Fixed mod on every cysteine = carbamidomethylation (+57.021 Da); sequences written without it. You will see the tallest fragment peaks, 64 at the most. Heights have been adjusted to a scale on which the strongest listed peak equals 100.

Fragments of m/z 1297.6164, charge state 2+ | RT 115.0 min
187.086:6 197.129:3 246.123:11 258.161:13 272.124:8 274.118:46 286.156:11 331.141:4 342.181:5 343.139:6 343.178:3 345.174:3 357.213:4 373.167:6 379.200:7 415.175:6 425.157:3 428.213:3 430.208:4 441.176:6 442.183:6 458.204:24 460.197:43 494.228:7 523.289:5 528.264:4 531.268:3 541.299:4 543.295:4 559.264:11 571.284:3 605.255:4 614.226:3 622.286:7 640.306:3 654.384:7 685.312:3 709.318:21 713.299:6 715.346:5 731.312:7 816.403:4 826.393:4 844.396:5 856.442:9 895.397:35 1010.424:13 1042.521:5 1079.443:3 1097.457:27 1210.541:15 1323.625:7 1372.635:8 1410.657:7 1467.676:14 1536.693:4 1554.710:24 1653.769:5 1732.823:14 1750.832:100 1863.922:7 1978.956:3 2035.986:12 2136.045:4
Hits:
  SWWVGDIPVSGSLLSDWSQDTMK [very high]
PTMs: none; Observed mass: 2593.218 Da
What each peak is:
187.086 6 ?
197.129 3 int PV
246.123 11 a2
258.161 13 int WV-CO
272.124 8 int VGD
274.118 46 b2
286.156 11 int WV
331.141 4 ?
342.181 5 ?
343.139 6 ?
343.178 3 int WVG
345.174 3 int SGSL
357.213 4 ?
373.167 6 int WW
379.200 7 y3
415.175 6 ?
425.157 3 ?
428.213 3 int PVSGS
430.208 4 ?
441.176 6 ?
442.183 6 b3-H2O
458.204 24 int WVGD
460.197 43 b3
494.228 7 y4
523.289 5 ?
528.264 4 ?
531.268 3 a4
541.299 4 int PVSGSL
543.295 4 ?
559.264 11 b4
571.284 3 ?
605.255 4 y5-NH3
614.226 3 ?
622.286 7 y5
640.306 3 ?
654.384 7 ?
685.312 3 ?
709.318 21 y6
713.299 6 b6-H2O
715.346 5 ?
731.312 7 b6
816.403 4 a7
826.393 4 b7-H2O
844.396 5 b7
856.442 9 ?
895.397 35 y7
1010.424 13 y8
1042.521 5 ?
1079.443 3 y9-H2O
1097.457 27 y9
1210.541 15 y10
1323.625 7 y11
1372.635 8 ?
1410.657 7 y12
1467.676 14 y13
1536.693 4 y14-H2O
1554.710 24 y14
1653.769 5 y15
1732.823 14 y16-H2O
1750.832 100 y16
1863.922 7 y17
1978.956 3 y18
2035.986 12 ?
2136.045 4 ?

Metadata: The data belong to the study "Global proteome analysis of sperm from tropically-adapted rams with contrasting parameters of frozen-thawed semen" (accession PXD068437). The biological source of the sample is Ovis aries. Sample conditions: strain: hair sheep. Proteins were digested with trypsin. The data come from Q Exactive Plus.